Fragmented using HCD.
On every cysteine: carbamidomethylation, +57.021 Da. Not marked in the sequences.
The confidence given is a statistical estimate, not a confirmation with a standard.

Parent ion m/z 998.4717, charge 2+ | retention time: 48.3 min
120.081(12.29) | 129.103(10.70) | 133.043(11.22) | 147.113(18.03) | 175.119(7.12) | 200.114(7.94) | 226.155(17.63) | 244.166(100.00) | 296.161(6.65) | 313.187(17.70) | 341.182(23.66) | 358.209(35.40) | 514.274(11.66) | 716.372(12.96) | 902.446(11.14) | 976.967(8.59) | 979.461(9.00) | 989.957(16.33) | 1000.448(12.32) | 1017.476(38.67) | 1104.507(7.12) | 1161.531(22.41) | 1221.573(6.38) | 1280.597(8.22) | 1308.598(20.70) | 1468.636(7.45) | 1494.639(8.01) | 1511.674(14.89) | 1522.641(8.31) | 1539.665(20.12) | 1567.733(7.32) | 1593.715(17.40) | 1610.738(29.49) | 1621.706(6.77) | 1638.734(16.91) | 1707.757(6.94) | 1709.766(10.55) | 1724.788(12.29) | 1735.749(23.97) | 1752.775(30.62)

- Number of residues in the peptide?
  Peptide length = 17 residues.

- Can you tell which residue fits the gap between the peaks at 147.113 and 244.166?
  Observed difference: 97.053. Matching residue: proline (P). Residue mass: 97.053.

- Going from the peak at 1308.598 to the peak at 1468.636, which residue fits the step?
  The two peaks differ by 160.038; this matches cysteine (C) with carbamidomethylation, residue mass 160.031.

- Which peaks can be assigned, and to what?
  y1+ +K at 147.113 | y2+ +P at 244.166 | y3+ +N at 358.209 | y9+ at 979.461 | y14+ at 1610.738 | b1+ +(+43.01)-R at 200.114 | b4+ +VSQ at 514.274 | b6+ +TT at 716.372 | b7+ +W at 902.446 | b8+ +D at 1017.476 | b9+ +S at 1104.507 | b10+ +G at 1161.531 | b11+ +F at 1308.598 | b12+ +C at 1468.636 | b13+ +A at 1539.665 | b14+ +V at 1638.734 | b15+ +N at 1752.775 | y1-H2O+ at 129.103 | y2-H2O+ at 226.155 | y3-NH3+ at 341.182 | y14-NH3+ at 1593.715 | b8-NH3+ at 1000.448 | b13-NH3+ at 1522.641 | b14-NH3+ at 1621.706 | b15-NH3+ at 1735.749 | a11+ at 1280.597 | a13+ at 1511.674 | a15+ at 1724.788 | precursor-NH3++ at 989.957 | imm. F at 120.081 | imm. C(cam) at 133.043

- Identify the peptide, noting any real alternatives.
  (+43.01)-RVSQTTWDSGFCAVNPK (prob. 99%)

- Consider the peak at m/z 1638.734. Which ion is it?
  m/z: 1638.734 | Ion: b14+ | Description: the first 14 residues (RVSQTTWDSGFCAV), charge 1+

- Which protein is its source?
  Coronin-1A (CORO1A, P31146), residues 29 to 45.